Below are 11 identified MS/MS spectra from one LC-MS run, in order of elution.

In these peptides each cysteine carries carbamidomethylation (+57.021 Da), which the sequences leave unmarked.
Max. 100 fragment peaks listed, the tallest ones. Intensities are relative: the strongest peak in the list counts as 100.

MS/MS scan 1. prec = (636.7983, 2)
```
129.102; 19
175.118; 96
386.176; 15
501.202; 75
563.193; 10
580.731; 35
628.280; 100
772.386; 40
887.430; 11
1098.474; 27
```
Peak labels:
ion	m/z
parent-17^2	628.280
y1	175.118
b4	501.202
y7	772.386
b10	1098.474
b3	386.176
Interpretation: RNDDNPAVTDR
Assignment confidence: 90%

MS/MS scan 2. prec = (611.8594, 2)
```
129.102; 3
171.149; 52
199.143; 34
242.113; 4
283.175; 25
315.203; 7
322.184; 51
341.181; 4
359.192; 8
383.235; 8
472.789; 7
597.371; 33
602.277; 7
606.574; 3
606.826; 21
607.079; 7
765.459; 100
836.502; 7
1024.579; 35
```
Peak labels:
ion	m/z
y8	765.459
a2	171.149
y11	1024.579
b2	199.143
y6	597.371
int. PGK	283.175
int. VSTA	359.192
y8^2	383.235
y9	836.502
y3	315.203
int. TAPA	341.181
y1-18	129.102
Interpretation: VVSTAPAPGKPAK
Assignment confidence: 90%

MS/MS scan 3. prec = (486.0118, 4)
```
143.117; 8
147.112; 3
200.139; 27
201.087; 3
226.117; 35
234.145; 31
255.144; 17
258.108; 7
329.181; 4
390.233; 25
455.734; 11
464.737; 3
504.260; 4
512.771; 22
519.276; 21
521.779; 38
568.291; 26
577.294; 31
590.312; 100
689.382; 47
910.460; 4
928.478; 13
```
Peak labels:
ion	m/z
y6	590.312
y7	689.382
int. PQ	226.117
y2	234.145
b11^2	577.294
int. AK	200.139
b11-18^2	568.291
y4	390.233
y5	519.276
b9	928.478
b9-18^2	455.734
int. AEG	258.108
b3	329.181
b10-18^2	504.260
b9-18	910.460
b2	201.087
y1	147.112
b9^2	464.737
Interpretation: EAKEKVDGAPQVVAEGVSK
Assignment confidence: 99%

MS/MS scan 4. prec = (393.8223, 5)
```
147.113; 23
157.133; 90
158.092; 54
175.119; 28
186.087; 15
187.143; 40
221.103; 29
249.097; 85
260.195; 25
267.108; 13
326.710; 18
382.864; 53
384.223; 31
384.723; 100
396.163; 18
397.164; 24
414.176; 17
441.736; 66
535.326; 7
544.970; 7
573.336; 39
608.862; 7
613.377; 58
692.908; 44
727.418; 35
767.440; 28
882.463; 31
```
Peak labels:
ion	m/z
a2	157.133
y5	613.377
y1-17	158.092
y12^2	692.908
y6	727.418
y15-17^2	882.463
y1	175.119
int. MQH	397.164
y10^2	608.862
y9^2	535.326
Interpretation: ALMQHPAFTLKNPNKVR
Assignment confidence: 90%

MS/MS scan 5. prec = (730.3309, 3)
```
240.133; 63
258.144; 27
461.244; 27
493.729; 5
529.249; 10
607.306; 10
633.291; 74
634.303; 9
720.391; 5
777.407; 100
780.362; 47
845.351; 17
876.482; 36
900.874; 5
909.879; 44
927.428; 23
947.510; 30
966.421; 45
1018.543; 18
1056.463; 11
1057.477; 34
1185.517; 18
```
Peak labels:
ion	m/z
y6	633.291
b3-18	240.133
y7	780.362
y16^2	966.421
y15^2	909.879
y18-18^2	1057.477
b3	258.144
y4	461.244
y8	927.428
y10	1185.517
y14^2	845.351
y9	1056.463
b9-18^2	493.729
y15-18^2	900.874
Interpretation: GSIIEDCTKEEFFGDQSAR
Assignment confidence: 99%

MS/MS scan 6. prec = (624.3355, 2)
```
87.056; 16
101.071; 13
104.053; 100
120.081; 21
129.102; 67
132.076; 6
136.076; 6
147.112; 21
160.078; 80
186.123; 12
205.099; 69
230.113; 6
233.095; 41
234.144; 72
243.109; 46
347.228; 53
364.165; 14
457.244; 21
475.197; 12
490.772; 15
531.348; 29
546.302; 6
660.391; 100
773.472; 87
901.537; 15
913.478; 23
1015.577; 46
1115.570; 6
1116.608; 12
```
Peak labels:
ion	m/z
immonium M	104.053
y6	660.391
y7	773.472
y2	234.144
a2	205.099
y1-18	129.102
y3	347.228
y9	1015.577
int. NQ	243.109
b2	233.095
y5	531.348
y1	147.112
immonium N	87.056
y8	901.537
immonium Q	101.071
y10	1116.608
b4	475.197
Interpretation: MTNQIEAIISK
Assignment confidence: 99%

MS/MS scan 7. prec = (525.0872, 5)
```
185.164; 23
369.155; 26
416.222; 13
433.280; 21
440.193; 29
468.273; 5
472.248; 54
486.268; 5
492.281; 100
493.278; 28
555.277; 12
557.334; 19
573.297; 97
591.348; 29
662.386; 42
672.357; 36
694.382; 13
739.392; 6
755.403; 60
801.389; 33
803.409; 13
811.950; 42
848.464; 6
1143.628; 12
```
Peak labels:
ion	m/z
b5	573.297
y14^2	755.403
b4	472.248
y15^2	811.950
y6	672.357
b7	801.389
y10	1143.628
Interpretation: RSLDTPMVVLGTAHPVKFPEAVEK
Assignment confidence: 90%

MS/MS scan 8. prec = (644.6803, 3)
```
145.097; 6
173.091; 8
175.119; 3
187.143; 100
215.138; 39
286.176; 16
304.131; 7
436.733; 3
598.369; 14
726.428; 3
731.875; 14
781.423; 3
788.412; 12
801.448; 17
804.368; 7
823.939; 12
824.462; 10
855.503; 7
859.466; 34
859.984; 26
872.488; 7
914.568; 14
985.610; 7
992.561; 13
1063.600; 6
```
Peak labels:
ion	m/z
a2	187.143
b2	215.138
y16^2	859.466
b3	286.176
y5	598.369
y13^2	731.875
y14^2	788.412
y15^2	823.939
y1	175.119
y6	726.428
b8-17	781.423
Interpretation: TLAALEQAAAHEQPLNVR
Assignment confidence: 90%

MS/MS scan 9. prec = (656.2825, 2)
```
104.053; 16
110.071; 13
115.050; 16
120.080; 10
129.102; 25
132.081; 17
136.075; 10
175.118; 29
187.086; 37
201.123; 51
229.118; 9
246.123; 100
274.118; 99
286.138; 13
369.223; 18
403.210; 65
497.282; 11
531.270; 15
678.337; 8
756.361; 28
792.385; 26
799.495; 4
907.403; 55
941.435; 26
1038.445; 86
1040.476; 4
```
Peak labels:
ion	m/z
a2	246.123
b2	274.118
y8	1038.445
y3	403.210
y7	907.403
y1	175.118
y6	792.385
immonium M	104.053
y4	531.270
immonium F	120.080
y5	678.337
Interpretation: SWMDNFQPMR
Assignment confidence: 99%

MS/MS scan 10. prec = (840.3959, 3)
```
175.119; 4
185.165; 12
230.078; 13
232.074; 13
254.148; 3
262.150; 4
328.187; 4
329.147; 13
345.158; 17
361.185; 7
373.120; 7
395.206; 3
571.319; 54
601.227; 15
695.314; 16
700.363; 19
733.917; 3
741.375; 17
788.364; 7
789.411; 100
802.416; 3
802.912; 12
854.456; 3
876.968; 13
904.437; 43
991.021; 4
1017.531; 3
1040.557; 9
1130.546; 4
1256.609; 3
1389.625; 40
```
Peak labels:
ion	m/z
y7	789.411
y8	904.437
y12	1389.625
b3	345.158
b7-18	741.375
y12^2	695.314
int. PDCID	601.227
b2	232.074
y13^2	788.364
y1	175.119
b10	1130.546
y2	262.150
y7^2	395.206
y9	1017.531
Interpretation: ACLLGLMGQWPDCIDPSTIESR
Assignment confidence: 90%

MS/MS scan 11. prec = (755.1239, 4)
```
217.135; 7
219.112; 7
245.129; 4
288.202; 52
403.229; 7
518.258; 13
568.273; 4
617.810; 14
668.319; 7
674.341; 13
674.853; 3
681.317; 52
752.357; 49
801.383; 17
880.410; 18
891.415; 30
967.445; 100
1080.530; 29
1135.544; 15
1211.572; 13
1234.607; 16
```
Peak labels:
ion	m/z
y2	288.202
y5	681.317
y6	752.357
b8	891.415
b11	1234.607
b10	1135.544
b11^2	617.810
y4	518.258
b2	219.112
int. PF-28	217.135
y3	403.229
b10^2	568.273
int. PF	245.129
Interpretation: AFADKQETPFVVIDTQM[Oxidation]ISKAYDDLR
Assignment confidence: 90%

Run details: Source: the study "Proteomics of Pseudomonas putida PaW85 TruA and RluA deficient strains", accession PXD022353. The sample was taken from Pseudomonas putida KT2440. The sample: strain: PaW85 (KT2440 isogenic); material: whole cells; genotype: rluA deletion; medium: M9 glucose + casamino acids; time: mid-log phase. Enzymatic digestion was performed using trypsin. Acquired on LTQ Orbitrap XL.